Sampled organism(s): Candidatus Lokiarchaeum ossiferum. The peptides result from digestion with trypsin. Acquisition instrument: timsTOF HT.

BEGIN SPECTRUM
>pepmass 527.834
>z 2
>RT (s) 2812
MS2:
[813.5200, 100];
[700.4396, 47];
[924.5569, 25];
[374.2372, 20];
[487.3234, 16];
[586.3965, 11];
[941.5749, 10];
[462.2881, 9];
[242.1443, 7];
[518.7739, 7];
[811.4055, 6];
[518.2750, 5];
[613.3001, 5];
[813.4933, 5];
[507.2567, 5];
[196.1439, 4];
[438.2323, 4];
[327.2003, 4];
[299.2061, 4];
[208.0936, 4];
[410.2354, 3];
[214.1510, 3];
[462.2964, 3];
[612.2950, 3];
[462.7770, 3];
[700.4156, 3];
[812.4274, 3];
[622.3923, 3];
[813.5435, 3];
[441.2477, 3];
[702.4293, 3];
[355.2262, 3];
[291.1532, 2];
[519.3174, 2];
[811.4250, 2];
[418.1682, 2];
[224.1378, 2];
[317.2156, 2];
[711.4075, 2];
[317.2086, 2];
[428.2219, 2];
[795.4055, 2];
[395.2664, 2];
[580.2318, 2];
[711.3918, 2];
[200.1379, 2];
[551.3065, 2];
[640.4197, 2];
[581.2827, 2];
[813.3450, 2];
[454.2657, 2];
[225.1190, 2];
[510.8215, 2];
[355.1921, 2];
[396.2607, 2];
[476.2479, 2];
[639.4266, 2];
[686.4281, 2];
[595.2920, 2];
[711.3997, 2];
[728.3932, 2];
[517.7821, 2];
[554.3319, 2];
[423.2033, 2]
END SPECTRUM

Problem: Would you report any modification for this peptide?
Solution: No modifications to list.

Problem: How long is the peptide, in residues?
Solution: Residues: 10.

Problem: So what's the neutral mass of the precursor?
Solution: Using (m/z − 1.00728) × 2, the mass is 1053.653 Da.

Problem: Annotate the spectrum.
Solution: 317.2156 (y3); 374.2372 (y4); 487.3234 (y5); 586.3965 (y6); 700.4396 (y7); 813.5200 (y8); 941.5749 (y9); 299.2061 (y3-H2O); 924.5569 (y9-NH3); 462.7770 (y9-NH3^2); 224.1378 (b2-H2O); 225.1190 (b2-NH3); 214.1510 (a2); 519.3174 (precursor-NH3^2); 327.2003 (int INV)

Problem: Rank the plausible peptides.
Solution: LQINVIGGLK
P(correct): 99%
Not ruled out: none found